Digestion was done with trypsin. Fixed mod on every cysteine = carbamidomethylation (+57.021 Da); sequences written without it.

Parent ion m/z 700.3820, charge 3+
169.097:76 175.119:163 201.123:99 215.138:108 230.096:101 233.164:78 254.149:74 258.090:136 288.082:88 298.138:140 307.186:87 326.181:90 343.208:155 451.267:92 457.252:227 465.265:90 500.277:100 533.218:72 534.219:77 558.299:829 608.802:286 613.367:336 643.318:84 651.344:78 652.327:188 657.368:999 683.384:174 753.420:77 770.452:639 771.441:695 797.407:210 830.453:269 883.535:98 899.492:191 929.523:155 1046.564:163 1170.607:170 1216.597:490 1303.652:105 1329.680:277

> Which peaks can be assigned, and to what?
169.097 [int. PA] | 175.119 [y1+] | 201.123 [int. VT] | 288.082 [int. GDD] | 326.181 [y3-NH3+] | 343.208 [y3+] | 457.252 [y4+] | 465.265 [b8++] | 558.299 [y5+] | 608.802 [b11++] | 657.368 [y6+] | 683.384 [b6+] | 753.420 [y7-NH3+] | 770.452 [y7+] | 830.453 [b7+] | 883.535 [y8+] | 929.523 [b8+] | 1170.607 [y11+] | 1216.597 [b11+] | 1329.680 [b12+]

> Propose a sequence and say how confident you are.
LGDRLQFVGDDLLVTNPAR (confidence 0.99)

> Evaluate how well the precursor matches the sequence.
Against the calculated m/z of 700.3796, the error is +3.4 ppm.

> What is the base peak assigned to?
For m/z 657.368, the assignment is y6+: the last 6 residues (VTNPAR), charge 1+.

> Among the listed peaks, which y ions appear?
y1, y3, y4, y5, y6, y7, y8 and y11.

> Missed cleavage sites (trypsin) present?
Yes; the enzyme missed 1, after R4.